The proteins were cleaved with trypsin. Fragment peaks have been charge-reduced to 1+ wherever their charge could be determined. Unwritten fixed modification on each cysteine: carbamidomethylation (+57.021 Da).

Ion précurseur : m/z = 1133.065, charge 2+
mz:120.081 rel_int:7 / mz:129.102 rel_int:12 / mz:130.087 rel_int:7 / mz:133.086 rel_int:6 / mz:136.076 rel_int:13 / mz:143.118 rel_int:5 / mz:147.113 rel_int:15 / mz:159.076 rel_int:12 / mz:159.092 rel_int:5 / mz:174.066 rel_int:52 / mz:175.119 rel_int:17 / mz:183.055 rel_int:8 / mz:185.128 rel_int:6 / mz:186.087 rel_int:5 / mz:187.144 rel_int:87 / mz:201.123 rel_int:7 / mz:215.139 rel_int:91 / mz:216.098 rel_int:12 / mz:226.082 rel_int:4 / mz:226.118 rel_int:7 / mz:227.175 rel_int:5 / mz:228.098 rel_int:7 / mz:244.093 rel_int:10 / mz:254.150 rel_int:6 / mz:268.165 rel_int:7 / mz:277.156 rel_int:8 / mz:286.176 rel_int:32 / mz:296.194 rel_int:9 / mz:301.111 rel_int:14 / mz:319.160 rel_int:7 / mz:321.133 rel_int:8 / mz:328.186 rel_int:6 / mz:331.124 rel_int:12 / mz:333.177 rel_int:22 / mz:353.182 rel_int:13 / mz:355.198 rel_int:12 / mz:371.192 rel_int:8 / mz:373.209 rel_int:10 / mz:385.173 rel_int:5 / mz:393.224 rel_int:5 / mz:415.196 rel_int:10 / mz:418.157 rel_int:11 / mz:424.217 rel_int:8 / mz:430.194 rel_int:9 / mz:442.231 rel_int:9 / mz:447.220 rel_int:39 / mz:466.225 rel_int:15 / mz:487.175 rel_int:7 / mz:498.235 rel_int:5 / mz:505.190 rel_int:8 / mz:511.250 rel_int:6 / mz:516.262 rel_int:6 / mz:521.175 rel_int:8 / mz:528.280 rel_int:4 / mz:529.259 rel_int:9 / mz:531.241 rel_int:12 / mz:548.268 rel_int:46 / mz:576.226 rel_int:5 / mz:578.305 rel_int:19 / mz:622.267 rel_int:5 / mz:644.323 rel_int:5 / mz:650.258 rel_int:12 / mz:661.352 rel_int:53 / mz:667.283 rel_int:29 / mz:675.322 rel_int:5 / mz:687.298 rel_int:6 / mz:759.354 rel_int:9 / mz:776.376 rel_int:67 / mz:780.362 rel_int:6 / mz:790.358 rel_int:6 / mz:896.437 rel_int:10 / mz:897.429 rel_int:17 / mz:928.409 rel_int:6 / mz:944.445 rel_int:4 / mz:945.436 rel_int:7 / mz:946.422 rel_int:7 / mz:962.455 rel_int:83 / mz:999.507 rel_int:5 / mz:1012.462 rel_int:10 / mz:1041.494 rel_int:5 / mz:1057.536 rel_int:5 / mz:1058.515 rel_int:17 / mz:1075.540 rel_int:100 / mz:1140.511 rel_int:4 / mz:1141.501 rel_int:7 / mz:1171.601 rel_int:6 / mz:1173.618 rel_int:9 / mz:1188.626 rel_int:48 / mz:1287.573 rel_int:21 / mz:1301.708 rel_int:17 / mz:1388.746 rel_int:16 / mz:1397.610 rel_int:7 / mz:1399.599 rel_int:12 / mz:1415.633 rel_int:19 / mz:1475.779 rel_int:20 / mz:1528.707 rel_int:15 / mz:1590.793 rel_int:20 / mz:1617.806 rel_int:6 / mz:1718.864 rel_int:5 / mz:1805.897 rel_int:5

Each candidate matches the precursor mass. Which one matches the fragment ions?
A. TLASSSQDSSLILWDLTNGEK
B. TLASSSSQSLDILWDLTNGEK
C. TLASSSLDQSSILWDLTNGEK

(A)
Matched fragment ions of the b and y series: 19 for A, 14 for B and 14 for C.

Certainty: confident, 99%
Assigned peaks: 129.10 -> y1-H2O; 130.09 -> y1-NH3; 147.11 -> y1; 159.08 -> int. AS; 159.09 -> imm. W; 185.13 -> int. LA; 187.14 -> a2; 201.12 -> int. SL; 215.14 -> b2; 216.10 -> int. SQ; 227.18 -> int. LI; 244.09 -> int. QD; 268.17 -> b3-H2O; 286.18 -> b3; 331.12 -> int. SQD; 333.18 -> y3; 355.20 -> b4-H2O; 373.21 -> b4; 415.20 -> int. LWD; 418.16 -> int. SSQD; 430.19 -> y4-NH3; 442.23 -> b5-H2O; 447.22 -> y4; 528.28 -> int. ILWD; 529.26 -> b6-H2O; 531.24 -> y5-NH3; 548.27 -> y5; 644.32 -> y6-NH3; 661.35 -> y6; 759.35 -> y7-NH3; 776.38 -> y7; 790.36 -> b8; 944.45 -> y8-H2O; 945.44 -> y8-NH3; 946.42 -> b10-H2O; 962.46 -> y8; 1057.54 -> y9-H2O; 1058.52 -> y9-NH3; 1075.54 -> y9; 1171.60 -> y10-NH3; 1188.63 -> y10; 1301.71 -> y11; 1388.75 -> y12; 1475.78 -> y13; 1590.79 -> y14; 1718.86 -> y15; 1805.90 -> y16